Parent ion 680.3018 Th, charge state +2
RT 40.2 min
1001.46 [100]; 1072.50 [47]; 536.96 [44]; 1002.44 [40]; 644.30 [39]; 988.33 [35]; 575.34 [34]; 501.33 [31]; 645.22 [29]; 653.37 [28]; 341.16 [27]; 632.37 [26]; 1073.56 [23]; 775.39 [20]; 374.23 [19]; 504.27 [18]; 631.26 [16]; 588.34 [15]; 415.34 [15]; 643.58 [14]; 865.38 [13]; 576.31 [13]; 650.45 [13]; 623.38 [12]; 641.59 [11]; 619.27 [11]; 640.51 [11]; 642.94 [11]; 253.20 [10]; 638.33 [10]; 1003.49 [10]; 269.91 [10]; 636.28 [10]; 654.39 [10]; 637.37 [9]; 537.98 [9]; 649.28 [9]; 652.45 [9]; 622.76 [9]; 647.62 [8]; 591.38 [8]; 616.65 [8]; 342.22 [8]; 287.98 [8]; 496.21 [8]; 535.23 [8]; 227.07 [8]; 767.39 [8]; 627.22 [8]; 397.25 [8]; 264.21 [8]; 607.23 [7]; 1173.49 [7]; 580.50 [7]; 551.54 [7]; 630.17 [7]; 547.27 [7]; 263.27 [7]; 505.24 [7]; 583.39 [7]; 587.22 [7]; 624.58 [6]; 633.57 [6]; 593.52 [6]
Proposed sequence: WTAPESLAY[Phospho]NK
Match probability: 99%
Could also be: none close
Modifications: phosphorylation on Y9
Chemical formula: C59H87N14O21P
Precursor mass error: -1.3 ppm
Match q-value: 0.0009
From protein: Tyrosine-protein kinase ABL1 (ABL1, P00519)
Protein positions: 405-415
Taxon: Homo sapiens
Fragment ions: 504.27 y3, 575.34 y4, 775.39 y6, 1001.46 y8, 501.33 y8++, 1072.50 y9, 536.96 y9++, 1173.49 y10, 587.22 y10++, 341.16 b3-H2O, 767.39 b7-H2O, 644.30 a6, 505.24 y3 isotope, 576.31 y4 isotope, 1002.44 y8 isotope, 1073.56 y9 isotope

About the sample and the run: This one is from Homo sapiens. Sample conditions: strain: HEK293 SHP2 knockout; material: cells; genotype: SHP2 C459S/D425A substrate-trapping mutant; treatment: EGF; extract: global, PT66 phosphotyrosine antibody and PolyMAC enrichment. Proteolysis: trypsin. Recorded with CID fragmentation (instrument: LTQ Orbitrap Velos). Fragment tolerance: 0.5 m/z.